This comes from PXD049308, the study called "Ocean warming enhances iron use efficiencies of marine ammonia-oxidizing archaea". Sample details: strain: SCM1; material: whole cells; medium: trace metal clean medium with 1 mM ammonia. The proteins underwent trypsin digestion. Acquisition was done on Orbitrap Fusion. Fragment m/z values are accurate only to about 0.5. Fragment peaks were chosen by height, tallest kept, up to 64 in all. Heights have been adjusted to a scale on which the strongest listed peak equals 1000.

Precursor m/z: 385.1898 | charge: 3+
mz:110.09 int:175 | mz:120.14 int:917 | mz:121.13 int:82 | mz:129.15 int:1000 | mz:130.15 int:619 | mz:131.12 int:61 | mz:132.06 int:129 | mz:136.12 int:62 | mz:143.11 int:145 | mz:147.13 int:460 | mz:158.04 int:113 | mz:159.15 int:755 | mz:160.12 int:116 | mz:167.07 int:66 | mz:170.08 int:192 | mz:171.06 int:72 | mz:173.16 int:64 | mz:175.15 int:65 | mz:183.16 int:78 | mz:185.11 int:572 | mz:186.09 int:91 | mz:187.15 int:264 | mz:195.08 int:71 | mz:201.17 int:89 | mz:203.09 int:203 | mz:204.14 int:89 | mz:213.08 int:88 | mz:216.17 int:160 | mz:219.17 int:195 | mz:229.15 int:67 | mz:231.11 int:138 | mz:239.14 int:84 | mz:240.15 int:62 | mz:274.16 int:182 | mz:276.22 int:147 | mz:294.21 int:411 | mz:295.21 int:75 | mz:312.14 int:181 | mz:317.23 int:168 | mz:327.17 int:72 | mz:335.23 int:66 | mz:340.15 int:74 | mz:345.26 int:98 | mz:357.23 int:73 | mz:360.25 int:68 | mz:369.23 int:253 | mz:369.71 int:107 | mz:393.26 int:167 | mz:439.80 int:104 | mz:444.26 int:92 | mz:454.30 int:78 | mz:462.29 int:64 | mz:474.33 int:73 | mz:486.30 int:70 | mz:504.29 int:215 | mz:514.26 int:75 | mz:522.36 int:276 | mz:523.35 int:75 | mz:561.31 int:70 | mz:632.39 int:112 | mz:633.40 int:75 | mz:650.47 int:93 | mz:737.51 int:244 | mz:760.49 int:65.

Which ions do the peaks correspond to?
y1-H2O at 129.15, imm. F at 120.14, imm. W at 159.15, y1 at 147.13, y2 at 294.21, y4 at 522.36, y6²⁺ at 369.23, y6 at 737.51, b4 or b8²⁺ at 504.29, a2 at 203.09, y3 at 393.26, y2-H2O at 276.22, b2 at 231.11, b5 or y5-H2O at 632.39, y5 at 650.47, b2-H2O at 213.08, y4 M+1 at 523.35, b4-H2O at 486.30, y6-H2O²⁺ at 360.25, y7²⁺ at 462.29

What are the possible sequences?
DDWSKEVFK
Assignment confidence: very high

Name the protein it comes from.
Alcohol dehydrogenase zinc-binding domain protein (Nmar_1622, A9A640), residues 226 to 234.